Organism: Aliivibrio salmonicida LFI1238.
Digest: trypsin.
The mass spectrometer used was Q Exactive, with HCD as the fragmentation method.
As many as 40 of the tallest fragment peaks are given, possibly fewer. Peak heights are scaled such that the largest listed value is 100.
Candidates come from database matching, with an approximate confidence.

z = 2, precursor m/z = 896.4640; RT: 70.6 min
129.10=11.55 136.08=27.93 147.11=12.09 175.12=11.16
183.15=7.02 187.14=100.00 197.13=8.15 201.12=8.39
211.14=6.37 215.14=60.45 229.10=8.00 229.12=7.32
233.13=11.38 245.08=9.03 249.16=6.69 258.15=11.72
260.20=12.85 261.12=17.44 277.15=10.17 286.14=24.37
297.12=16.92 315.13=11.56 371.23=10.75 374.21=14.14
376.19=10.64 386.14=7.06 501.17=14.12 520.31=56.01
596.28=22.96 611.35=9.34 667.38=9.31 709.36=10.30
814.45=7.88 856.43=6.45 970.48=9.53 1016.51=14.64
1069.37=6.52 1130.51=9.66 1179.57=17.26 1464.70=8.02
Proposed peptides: {"TIIN(deam)GLYSDFFPYLK": 0.98}
Intensity explained: 69%
Backbone bonds with an ion: 9 of 14
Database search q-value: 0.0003
Protein match: Iron ion ABC transporter, periplasmic component (VSAL_p320_27, B6ET68)
Position in protein: 73-87
Protein's organism: Aliivibrio salmonicida
Precursor neutral mass: 1790.913 Da
Order not fixed by the main ion series: T1-I2, N4-L6, S8-D9, P12-Y13
Ion assignments:
mz,ion
129.10,y1-18
136.08,imm(Y)
147.11,y1
187.14,a2
197.13,b2-18
201.12,internal IN(deam)-28
215.14,b2
229.12,internal IN(deam)
233.13,internal PY-28
249.16,internal LY-28
260.20,y2
261.12,internal PY
277.15,internal LY
286.14,internal IN(deam)G
374.21,internal PYL
520.31,y4
667.38,y5
814.45,y6
1016.51,y8
1179.57,y9
1464.70,y12